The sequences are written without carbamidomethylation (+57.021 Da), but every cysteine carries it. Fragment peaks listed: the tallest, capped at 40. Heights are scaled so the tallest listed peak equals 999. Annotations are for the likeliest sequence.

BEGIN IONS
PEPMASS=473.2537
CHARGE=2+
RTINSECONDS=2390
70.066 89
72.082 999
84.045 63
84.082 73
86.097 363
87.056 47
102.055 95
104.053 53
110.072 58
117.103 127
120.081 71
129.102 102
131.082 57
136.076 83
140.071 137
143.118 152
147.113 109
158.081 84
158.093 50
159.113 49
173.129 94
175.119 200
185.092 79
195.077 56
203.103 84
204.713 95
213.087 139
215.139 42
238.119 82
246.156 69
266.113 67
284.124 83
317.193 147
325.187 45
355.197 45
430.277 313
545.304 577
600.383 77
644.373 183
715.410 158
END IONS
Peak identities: y_1 +R = 175.12; y_2 +A = 246.16; y_3 +A = 317.19; y_4 +L = 430.28; y_5 +D = 545.30; y_6 +V = 644.37; y_7 +A = 715.41; y_1-NH3 = 158.09; b_2-H2O = 213.09; b_3-H2O = 284.12; a_1 = 102.06; a_2 = 203.10; immonium V = 72.08; immonium E-H2O = 84.05; immonium L/I = 86.10
Proposed sequence: ETAVDLAAR 99%
Modified residues: none
Monoisotopic mass: 944.4927 Da
Precursor mass error: +0.1 ppm
Matched intensity: 64%
Bonds covered: 7 of 8
Measured neutral mass: 944.493 Da

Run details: Digested with trypsin. The peptides were measured on Q Exactive.